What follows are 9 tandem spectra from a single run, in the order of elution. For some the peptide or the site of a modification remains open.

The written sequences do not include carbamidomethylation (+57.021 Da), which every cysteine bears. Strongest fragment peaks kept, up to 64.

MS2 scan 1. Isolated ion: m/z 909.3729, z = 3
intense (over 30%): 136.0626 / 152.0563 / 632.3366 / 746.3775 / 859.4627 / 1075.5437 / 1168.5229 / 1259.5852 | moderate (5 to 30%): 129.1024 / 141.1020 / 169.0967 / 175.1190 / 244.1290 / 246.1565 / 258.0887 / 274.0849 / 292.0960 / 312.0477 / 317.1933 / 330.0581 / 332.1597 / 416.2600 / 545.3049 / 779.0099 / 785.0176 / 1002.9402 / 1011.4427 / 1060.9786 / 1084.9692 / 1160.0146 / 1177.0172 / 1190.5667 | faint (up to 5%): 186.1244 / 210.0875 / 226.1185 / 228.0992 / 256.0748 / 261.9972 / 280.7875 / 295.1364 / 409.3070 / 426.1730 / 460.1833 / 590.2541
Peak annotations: {"y12-H3PO4": 1259.5852, "y7": 746.3775, "y8": 859.4627, "y10": 1075.5437, "y6": 632.3366, "y3": 317.1933, "int PA": 169.0967, "y4": 416.2600, "y11": 1190.5667, "int PA-CO": 141.1020, "int PAY": 332.1597, "y1": 175.1190, "y5": 545.3049, "b3-H2O": 274.0849, "y2": 246.1565, "b3": 292.0960, "int DK": 244.1290, "int PAYSGN": 590.2541, "b5": 460.1833, "b3-CH4SO": 228.0992}
Peptide call: GSM(+15.99)PAYSGNNMDKS(+79.97)DSELNSEVAAR
Reliability: 50%
Alternatives: GSM(+15.99)PAYS(+79.97)GNNMDKSDSELNSEVAAR (prob. 45%)
Localization is not certain.
Protein match: Plasma membrane ascorbate-dependent reductase CYBRD1 (CYBRD1, Q53TN4); Location: 247-271

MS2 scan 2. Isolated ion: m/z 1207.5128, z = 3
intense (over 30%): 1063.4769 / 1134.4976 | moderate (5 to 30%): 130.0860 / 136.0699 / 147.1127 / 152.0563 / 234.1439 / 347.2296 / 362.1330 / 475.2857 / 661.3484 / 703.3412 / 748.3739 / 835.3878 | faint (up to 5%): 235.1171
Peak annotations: {"b11": 1134.4976, "b10": 1063.4769, "y2": 234.1439, "y7": 748.3739, "y3": 347.2296, "b3": 362.1330, "y6": 661.3484, "y4": 475.2857, "y1-NH3": 130.0860, "y1": 147.1127, "int PH": 235.1171}
Peptide call: (-17.03)-QSYAPAPHPMAPPS(+79.97)PSTNSSSNNSSNNSSGEQLSK
Reliability: 30%
Alternatives: (-17.03)-QSYAPAPHPMAPPSPSTNSSSNNSS(+79.97)NNSSGEQLSK (prob. 10%); (-17.03)-QSYAPAPHPMAPPSPSTNSSSNNS(+79.97)SNNSSGEQLSK (prob. 5%); (-17.03)-QSYAPAPHPMAPPSPSTNSSS(+79.97)NNSSNNSSGEQLSK (prob. 5%)
Localization is not certain.

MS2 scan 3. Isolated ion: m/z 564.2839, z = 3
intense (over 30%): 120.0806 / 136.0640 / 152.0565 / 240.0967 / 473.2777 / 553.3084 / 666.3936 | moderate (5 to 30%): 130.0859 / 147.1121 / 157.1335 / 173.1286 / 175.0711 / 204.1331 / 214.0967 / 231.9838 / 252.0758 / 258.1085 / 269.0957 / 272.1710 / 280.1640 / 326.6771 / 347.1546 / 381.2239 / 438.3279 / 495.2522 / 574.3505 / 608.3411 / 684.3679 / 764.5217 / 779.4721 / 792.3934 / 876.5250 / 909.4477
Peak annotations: {"y5": 553.3084, "y9-H3PO4 2+": 473.2777, "y6": 666.3936, "y8": 876.5250, "y3": 381.2239, "y1": 147.1121, "b3-H2O": 258.1085, "y1-NH3": 130.0859, "b4": 347.1546, "b2": 175.0711, "y7": 779.4721}
Peptide call: SSTAISTS(+79.97)PLLTAPHK
Reliability: 95%
Alternatives: nothing close
Error: -2.4 ppm; Protein match: Cyclic AMP-responsive element-binding protein 3-like protein 1 (CREB3L1, Q96BA8); Location: 237-252; Order not fixed by the main ion series: T3-A4, I5-S8, T12-A13, P14-H15

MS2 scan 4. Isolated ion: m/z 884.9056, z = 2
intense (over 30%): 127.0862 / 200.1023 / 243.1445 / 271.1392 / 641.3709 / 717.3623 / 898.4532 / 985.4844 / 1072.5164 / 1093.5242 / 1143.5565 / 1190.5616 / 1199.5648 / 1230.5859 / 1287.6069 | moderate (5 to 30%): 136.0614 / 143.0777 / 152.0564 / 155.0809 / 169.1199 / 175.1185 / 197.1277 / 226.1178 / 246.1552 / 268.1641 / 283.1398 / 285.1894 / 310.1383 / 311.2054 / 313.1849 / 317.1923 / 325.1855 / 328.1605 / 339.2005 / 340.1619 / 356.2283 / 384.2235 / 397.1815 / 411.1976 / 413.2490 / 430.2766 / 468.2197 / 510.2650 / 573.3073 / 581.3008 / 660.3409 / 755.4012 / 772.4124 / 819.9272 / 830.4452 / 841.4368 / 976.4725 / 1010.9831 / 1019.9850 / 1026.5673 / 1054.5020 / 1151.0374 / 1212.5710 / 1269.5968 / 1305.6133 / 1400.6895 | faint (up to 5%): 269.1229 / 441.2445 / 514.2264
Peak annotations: {"y14-H3PO4": 1287.6069, "y11-H3PO4": 1072.5164, "y6": 641.3709, "y10-H3PO4": 985.4844, "b4": 271.1392, "y9-H3PO4": 898.4532, "y12-H3PO4": 1143.5565, "b3": 200.1023, "y13-H3PO4": 1230.5859, "a4": 243.1445, "y7": 772.4124, "y3": 317.1923, "a5": 356.2283, "y15-H3PO4": 1400.6895, "int AGAL": 313.1849, "y2": 246.1552, "y1": 175.1185, "b7-H2O": 510.2650, "y8-H3PO4": 841.4368, "b5": 384.2235, "b8-H2O": 581.3008, "int PNL": 325.1855, "y4": 430.2766, "y4-NH3": 413.2490, "b6": 441.2445}
Peptide call: AAGALGSASSGS(+79.97)MPNLAAR
Reliability: 98%
Alternatives: nothing close
Error: -0.5 ppm; Protein match: FERM domain-containing protein 4A (FRMD4A, Q9P2Q2); Location: 789-807; Order not fixed by the main ion series: A1-G3, S7-S12, P14-N15

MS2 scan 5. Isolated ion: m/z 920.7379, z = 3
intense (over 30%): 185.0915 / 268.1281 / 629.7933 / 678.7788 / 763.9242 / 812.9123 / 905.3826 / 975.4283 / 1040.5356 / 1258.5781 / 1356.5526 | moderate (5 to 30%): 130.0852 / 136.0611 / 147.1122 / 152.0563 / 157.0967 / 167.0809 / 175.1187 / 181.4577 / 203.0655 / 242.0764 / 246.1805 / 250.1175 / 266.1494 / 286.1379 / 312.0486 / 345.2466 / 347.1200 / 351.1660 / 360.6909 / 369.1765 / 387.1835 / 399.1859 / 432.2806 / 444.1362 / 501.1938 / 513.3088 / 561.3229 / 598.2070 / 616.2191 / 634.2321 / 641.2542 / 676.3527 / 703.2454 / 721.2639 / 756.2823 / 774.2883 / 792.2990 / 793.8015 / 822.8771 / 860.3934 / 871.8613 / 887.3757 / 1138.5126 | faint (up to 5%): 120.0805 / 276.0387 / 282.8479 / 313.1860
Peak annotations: {"y12-H3PO4": 1258.5781, "y12 2+": 678.7788, "y12-H3PO4 2+": 629.7933, "y9-H3PO4": 975.4283, "y12": 1356.5526, "b10": 905.3826, "int PS": 185.0915, "int PST-H2O": 268.1281, "y16-H3PO4 2+": 822.8771, "b9": 792.2990, "b10-H2O": 887.3757, "y1": 147.1122, "y2": 246.1805, "y8-H3PO4": 860.3934, "y16 2+": 871.8613, "b7": 634.2321, "y7-H2O 2+": 387.1835, "b9-H2O": 774.2883, "int PS-CO": 157.0967, "y4": 432.2806, "y6": 676.3527, "b7-H2O": 616.2191, "y1-NH3": 130.0852, "int PSVD": 399.1859, "b3-H2O": 242.0764, "b5-H2O": 444.1362, "b8-H2O": 703.2454, "y5": 561.3229, "b4": 347.1200, "b8": 721.2639, "y3": 345.2466, "int PS-H2O": 167.0809, "b2": 203.0655, "int PST": 286.1379}
Peptide call: DSGSDTASAIIPSTTPSVDS(+79.97)DDESVVK
Reliability: 99%
Alternatives: nothing close
Error: +0.3 ppm; Protein match: Rab11 family-interacting protein 1 (RAB11FIP1, Q6WKZ4); Location: 183-209; Order not fixed by the main ion series: D1-S2, G3-S4, D5-A7, P12-T15, P16-D21

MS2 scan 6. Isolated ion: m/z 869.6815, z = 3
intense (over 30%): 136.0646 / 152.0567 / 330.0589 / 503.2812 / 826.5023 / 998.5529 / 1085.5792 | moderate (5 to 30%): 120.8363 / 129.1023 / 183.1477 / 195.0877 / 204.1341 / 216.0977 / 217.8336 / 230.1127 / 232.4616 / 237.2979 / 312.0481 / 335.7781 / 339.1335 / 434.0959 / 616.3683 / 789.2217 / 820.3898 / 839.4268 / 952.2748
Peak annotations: {"y8": 826.5023, "y11": 1085.5792, "y5": 503.2812, "y10": 998.5529, "y2": 204.1341, "b9-H3PO4": 952.2748, "b8-H3PO4": 789.2217, "y6": 616.3683, "int NT": 216.0977, "b2": 195.0877, "int TQ": 230.1127, "y1-H2O": 129.1023}
Peptide call: HGS(+79.97)GADS(+79.97)DYENTQSGDPLLGLEGK
Reliability: 75%
Alternatives: HGS(+79.97)GADSDY(+79.97)ENTQSGDPLLGLEGK (prob. 5%)
Localization is not certain.
Protein match: ARF GTPase-activating protein GIT1 (GIT1, Q9Y2X7); Location: 590-613

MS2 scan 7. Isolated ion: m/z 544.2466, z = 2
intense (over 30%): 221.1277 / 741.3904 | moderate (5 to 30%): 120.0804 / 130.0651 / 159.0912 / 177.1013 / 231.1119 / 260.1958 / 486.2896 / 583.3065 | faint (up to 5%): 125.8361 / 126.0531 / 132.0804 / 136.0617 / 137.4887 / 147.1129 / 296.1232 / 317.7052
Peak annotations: {"a2": 221.1277, "y6-H3PO4": 741.3904, "imm(F)": 120.0804, "imm(W)": 159.0912, "y2": 260.1958, "y4": 486.2896, "b2-H2O": 231.1119, "y1": 147.1129}
Peptide call: TFWS(+79.97)PELK
Reliability: 95%
Alternatives: T(+79.97)FWSPELK (prob. 5%)
Localization is not certain.
Error: -0.1 ppm; Order not fixed by the main ion series: T1-S4, P5-E6

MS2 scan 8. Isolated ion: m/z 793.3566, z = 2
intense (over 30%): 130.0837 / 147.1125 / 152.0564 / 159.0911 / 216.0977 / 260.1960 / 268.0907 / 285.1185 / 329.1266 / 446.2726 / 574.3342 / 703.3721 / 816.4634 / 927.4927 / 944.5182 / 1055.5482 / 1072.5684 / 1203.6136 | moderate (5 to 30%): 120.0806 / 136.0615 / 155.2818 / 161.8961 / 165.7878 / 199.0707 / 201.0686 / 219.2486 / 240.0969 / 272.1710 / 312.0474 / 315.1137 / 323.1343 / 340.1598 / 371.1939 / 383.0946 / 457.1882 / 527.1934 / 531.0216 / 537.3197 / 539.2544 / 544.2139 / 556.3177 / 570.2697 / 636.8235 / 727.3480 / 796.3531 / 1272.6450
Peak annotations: {"b3-H3PO4": 285.1185, "y5": 703.3721, "y1": 147.1125, "y6": 816.4634, "y7": 944.5182, "y3": 446.2726, "y7-NH3": 927.4927, "b2": 216.0977, "y1-NH3": 130.0837, "y8-NH3": 1055.5482, "imm(W)": 159.0911, "y8": 1072.5684, "y4": 574.3342, "y9": 1203.6136, "y2": 260.1960, "y10-H3PO4": 1272.6450, "int QLE": 371.1939, "b2-NH3": 199.0707, "b5-H3PO4": 544.2139, "y10-H3PO4 2+": 636.8235, "b3": 383.0946}
Peptide call: TNS(+79.97)MQQLEQWIK
Reliability: 99%
Alternatives: nothing close
Error: -1.3 ppm; Protein match: Pleckstrin homology domain-containing family A member 5 (PLEKHA5, Q9HAU0); Location: 408-419; Order not fixed by the main ion series: T1-N2

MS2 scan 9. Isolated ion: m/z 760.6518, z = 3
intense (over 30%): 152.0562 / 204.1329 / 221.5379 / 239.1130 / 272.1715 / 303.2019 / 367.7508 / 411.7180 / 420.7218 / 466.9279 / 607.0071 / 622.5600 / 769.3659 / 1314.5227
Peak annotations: {"y2": 204.1329, "b8-H3PO4": 769.3659, "b2": 239.1130, "y3": 303.2019, "y12": 1314.5227}
Peptide call: HTFS(+79.97)GVASVES(+79.97)SSGEAFHVGK
Reliability: 10%
Alternatives: HTFSGVAS(+79.97)VES(+79.97)SSGEAFHVGK (prob. 10%); HTFSGVASVES(+79.97)S(+79.97)SGEAFHVGK (prob. 10%); HTFSGVASVES(+79.97)SS(+79.97)GEAFHVGK (prob. 10%)
Localization is not certain.

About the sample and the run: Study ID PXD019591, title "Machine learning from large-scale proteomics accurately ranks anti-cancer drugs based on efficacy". Sample source (organism): Homo sapiens. The sample: material: cancer cell line. Cleaved with trypsin. The mass spectrometer was Q Exactive Plus.